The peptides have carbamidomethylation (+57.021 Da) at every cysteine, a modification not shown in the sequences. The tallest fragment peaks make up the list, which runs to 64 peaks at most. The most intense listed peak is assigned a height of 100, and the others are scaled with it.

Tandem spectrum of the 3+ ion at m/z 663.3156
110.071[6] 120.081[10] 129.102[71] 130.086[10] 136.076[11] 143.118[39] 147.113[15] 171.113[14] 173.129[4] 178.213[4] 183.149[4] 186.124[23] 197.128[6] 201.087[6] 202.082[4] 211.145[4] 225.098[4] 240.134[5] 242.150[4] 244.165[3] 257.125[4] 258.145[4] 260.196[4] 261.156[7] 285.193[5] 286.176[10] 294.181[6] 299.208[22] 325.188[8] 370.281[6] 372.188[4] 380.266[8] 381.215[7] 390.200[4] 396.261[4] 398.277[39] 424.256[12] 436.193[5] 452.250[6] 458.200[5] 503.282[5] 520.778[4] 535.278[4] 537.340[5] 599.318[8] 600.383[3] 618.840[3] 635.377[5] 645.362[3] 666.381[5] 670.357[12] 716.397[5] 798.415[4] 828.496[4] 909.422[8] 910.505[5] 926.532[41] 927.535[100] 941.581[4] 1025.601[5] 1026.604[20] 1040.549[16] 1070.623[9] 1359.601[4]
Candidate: GIAEEKNGDM[Oxidation]QQAFASFK with an M+1 precursor 90%
Modified residues: oxidation on M10
Elemental formula: C85H131N23O30S
Theoretical neutral mass: 1985.9153 Da
Explained intensity: 31%
Backbone bonds with an ion: 10 of 17
Neutral mass: 1986.925 Da (M+1 peak)
Peaks accounted for: 147.113: y1, 294.181: y2, 381.215: y3, 452.250: y4, 599.318: y5, 670.357: y6, 798.415: y7, 1359.601: y12, 171.113: b2, 242.150: b3, 129.102: y1-H2O, 130.086: y1-NH3, 143.118: a2, 372.188: internal-EKN, 120.081: imm F

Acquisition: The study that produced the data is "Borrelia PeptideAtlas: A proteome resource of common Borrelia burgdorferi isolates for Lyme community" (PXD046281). Organism: Borreliella burgdorferi. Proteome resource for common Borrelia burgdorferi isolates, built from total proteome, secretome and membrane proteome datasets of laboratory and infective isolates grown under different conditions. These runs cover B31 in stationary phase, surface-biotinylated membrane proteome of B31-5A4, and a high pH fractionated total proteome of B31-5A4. Sample details: run type: fraction series; strain: B31-5A4; extract: total proteome, high pH reversed-phase fractionation; fraction: fraction 13.